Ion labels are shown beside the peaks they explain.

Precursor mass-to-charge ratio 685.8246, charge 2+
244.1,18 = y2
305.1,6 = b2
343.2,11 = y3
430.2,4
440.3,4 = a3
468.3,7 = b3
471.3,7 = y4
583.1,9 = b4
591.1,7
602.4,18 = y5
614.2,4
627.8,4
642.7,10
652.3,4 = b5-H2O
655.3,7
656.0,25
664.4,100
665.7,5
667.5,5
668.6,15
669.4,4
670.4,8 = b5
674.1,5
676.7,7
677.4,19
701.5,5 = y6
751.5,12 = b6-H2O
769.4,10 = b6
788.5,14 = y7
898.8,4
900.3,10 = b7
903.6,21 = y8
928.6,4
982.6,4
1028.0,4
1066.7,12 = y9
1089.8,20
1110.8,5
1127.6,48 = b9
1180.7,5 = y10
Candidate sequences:
  [Carbamyl]-FNYDSVMQVPK	0.90
PTMs: carbamylation on the N-terminus
Mass error: +0.7 ppm
Cleavages seen: 9 of 10
Organism: Bacillus subtilis
Observed mass: 1369.635 Da
Residues whose order the peaks leave open: P10-K11

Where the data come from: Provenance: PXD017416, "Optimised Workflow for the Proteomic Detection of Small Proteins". The sample is from Bacillus subtilis subsp. subtilis str. 168. Sample conditions: strain: 168 trp+; material: cells; extract: Lys-C digest; method: LTQ Orbitrap Elite, CID. These are CID spectra. Fragment m/z values are accurate only to about 0.5.